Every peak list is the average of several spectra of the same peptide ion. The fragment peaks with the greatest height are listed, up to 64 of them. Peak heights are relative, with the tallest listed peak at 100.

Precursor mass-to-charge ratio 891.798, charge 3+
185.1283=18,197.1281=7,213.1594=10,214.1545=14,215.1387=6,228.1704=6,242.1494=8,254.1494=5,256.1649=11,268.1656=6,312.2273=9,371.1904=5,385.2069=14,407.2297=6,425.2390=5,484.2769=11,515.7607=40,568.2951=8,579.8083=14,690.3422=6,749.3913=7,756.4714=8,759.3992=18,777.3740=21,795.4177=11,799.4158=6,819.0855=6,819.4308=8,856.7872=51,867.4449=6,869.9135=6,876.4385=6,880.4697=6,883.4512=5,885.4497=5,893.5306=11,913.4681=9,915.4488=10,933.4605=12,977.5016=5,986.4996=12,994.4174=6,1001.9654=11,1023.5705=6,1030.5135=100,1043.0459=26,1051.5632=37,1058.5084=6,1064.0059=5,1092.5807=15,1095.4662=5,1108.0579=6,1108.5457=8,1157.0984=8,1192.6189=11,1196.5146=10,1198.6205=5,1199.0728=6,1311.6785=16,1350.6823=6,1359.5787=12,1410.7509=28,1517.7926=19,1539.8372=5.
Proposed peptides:
#1 LAAEVLEM[Carbamidomethyl]IEPYVKPGVSTGELDR (80%)
#2 LAAEVLE[Carbamidomethyl]MIEPYVKPGVSTGELDR (15%)
The peaks do not settle the modification site.
Protein match: Methionine aminopeptidase (map, P0AE18); Residues: 20-43
Annotated peaks (first sequence): {"y6": 690.3422, "y7": 777.3740, "y8": 876.4385, "y9": 933.4605, "y10": 1030.5135, "y10^2": 515.7607, "y11^2": 579.8083, "y14": 1517.7926, "y14^2": 759.3992, "y16^2": 880.4697, "b2": 185.1283, "b3": 256.1649, "b4": 385.2069, "b5": 484.2769, "b19^2": 1043.0459, "b22^2": 1192.6189, "y9-18": 915.4488, "a3": 228.1704, "VL internal": 213.1594, "PGV internal": 254.1494, "AAEV internal": 371.1904}

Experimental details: Sample origin: Escherichia coli. The experiment used HCD for fragmentation.